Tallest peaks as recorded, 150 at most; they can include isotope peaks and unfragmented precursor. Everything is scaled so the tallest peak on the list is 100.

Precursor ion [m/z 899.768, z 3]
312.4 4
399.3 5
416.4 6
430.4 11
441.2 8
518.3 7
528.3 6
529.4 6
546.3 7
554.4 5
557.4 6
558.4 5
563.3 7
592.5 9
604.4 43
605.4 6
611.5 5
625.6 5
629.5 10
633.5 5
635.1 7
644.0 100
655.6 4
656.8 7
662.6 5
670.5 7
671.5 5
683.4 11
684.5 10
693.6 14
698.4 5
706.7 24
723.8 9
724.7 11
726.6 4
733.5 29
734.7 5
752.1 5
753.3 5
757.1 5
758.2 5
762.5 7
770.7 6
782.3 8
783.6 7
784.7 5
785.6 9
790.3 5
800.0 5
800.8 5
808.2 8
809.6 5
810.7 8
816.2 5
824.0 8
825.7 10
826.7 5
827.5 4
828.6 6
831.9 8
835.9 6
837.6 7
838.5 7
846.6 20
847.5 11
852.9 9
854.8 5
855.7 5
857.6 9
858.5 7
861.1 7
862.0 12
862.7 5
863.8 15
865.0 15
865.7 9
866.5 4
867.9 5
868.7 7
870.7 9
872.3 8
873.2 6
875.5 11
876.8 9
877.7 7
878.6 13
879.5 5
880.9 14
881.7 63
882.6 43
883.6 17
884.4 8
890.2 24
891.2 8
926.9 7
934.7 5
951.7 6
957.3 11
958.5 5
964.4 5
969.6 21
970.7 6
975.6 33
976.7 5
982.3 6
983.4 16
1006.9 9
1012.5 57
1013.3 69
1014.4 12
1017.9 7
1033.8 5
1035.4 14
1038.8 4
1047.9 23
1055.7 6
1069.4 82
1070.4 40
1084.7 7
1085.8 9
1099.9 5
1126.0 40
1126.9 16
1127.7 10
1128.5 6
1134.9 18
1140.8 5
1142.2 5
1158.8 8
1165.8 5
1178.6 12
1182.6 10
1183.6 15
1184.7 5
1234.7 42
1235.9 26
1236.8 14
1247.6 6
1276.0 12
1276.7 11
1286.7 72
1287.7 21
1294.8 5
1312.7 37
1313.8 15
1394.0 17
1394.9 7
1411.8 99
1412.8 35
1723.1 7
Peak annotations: y4 (430.4); y5 (604.4); y6 (733.5); y7 (846.6); y8 (975.6); y11 (1286.7); y11^2+ (644.0); y12^2+ (693.6); y18^2+ (1006.9); y19^2+ (1035.4); y20^2+ (1085.8); y21^2+ (1142.2); b5 (528.3); b6 (629.5); b8 (783.6); b9 (870.7); b10 (969.6); b11 (1084.7); b12^2+ (592.5); b13 (1312.7); b14 (1411.8); b14^2+ (706.7); b17 (1723.1); b17^2+ (862.0); b19^2+ (983.4); b20^2+ (1047.9); b21^2+ (1134.9); b6-H2O (611.5); y5 M+1 (605.4); y6 M+1 (734.7); y7 M+1 (847.5); b10 M+1 (970.7); y8 M+1 (976.7); y11 M+1 (1287.7); b13 M+1 (1313.8); b14 M+1 (1412.8)
First choice: LEGDLTGPSVDVEVPDVELEC(pam)PDAK (strong)
Elemental formula: C115H185N27O45S; Calculated monoisotopic mass: 2696.2739 Da; Intensity explained: 38%; Bond coverage: 16 of 24; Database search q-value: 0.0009; Protein: Neuroblast differentiation-associated protein AHNAK (AHNAK, Q09666); Protein positions: 2142-2166; Species: Homo sapiens; Precursor neutral mass: 2696.282 Da

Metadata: Biological source: Homo sapiens. The study compares the proteome of ruptured (ulcerated) regions of human carotid atherosclerotic plaques with stable plaque tissue from the same specimens, using the PROTOMAP approach. For digestion, trypsin was used. Fragmentation used: CID. Fragment m/z values are accurate only to about 0.5.